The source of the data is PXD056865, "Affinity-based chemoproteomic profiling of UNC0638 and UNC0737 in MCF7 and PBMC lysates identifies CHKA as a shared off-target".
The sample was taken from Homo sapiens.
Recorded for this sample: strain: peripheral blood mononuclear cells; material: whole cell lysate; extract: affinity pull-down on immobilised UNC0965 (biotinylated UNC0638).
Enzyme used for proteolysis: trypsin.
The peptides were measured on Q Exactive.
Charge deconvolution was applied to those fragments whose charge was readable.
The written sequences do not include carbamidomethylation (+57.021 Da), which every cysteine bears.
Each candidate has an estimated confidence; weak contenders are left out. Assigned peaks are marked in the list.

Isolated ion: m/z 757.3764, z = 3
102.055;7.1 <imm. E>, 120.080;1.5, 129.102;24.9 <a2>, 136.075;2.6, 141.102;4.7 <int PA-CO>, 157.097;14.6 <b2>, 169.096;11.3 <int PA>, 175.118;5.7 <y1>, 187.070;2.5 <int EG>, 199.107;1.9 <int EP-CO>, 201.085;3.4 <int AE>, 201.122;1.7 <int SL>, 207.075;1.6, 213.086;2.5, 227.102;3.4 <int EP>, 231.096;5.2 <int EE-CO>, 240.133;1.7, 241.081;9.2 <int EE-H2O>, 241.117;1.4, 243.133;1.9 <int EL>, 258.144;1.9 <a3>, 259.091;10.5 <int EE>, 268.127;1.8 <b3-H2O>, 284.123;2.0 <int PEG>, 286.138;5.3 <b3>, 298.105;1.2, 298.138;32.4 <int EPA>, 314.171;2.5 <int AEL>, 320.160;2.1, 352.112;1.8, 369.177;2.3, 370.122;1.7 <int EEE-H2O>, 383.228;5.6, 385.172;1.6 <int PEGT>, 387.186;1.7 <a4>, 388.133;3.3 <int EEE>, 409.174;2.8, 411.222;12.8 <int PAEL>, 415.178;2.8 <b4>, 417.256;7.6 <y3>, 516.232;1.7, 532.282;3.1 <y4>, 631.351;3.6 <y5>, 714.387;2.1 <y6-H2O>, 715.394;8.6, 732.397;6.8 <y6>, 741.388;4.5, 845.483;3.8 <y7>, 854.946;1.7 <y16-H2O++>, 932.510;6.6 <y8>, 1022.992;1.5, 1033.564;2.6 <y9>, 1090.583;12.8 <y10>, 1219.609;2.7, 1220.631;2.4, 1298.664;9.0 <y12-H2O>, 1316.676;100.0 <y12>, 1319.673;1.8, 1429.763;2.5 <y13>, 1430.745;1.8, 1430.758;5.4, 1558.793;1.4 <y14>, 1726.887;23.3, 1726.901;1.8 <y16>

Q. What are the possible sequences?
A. GVEEEPAELPEGTSLTVDNKR
Estimated probability: 99%
Also possible: none close